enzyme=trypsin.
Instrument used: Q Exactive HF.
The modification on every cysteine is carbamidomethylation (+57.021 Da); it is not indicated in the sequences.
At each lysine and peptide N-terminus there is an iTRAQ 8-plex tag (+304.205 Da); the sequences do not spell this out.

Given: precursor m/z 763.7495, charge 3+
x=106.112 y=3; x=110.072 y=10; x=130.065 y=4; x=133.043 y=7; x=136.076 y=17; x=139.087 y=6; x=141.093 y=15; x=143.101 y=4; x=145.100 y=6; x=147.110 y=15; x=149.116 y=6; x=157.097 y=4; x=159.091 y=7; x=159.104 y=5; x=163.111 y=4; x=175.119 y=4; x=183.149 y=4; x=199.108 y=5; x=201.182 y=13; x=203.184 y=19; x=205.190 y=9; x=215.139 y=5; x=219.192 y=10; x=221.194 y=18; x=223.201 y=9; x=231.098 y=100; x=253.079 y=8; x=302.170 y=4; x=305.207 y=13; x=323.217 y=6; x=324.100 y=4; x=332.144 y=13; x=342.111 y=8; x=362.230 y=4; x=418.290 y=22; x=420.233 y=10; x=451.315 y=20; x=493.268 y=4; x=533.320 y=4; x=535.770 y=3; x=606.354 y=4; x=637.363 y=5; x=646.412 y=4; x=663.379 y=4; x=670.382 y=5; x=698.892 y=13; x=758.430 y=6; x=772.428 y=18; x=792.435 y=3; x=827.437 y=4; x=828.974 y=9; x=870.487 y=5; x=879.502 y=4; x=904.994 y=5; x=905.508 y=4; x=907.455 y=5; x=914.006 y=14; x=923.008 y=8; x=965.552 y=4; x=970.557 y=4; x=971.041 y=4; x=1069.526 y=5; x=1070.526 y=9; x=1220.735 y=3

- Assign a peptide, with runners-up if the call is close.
  ITGTDDKGFLTSITPD
Assignment confidence: confident

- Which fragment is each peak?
  231.098: y2, 302.170: internal LTS, 332.144: y3, 418.290: b1, 670.382: b7(2+), 698.892: b8(2+), 772.428: b9(2+), 792.435: b5, 828.974: b10(2+), 870.487: b11-H2O(2+), 879.502: b11(2+), 907.455: b6, 914.006: b12-H2O(2+), 923.008: b12(2+), 970.557: b13-H2O(2+), 971.041: b13-NH3(2+)

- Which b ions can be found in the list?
  b1, b5, b6, b7, b8, b9, b10, b11 and b12.

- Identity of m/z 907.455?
  The signal at m/z 907.455 corresponds to b6, namely the first 6 residues (ITGTDD), charge 1+.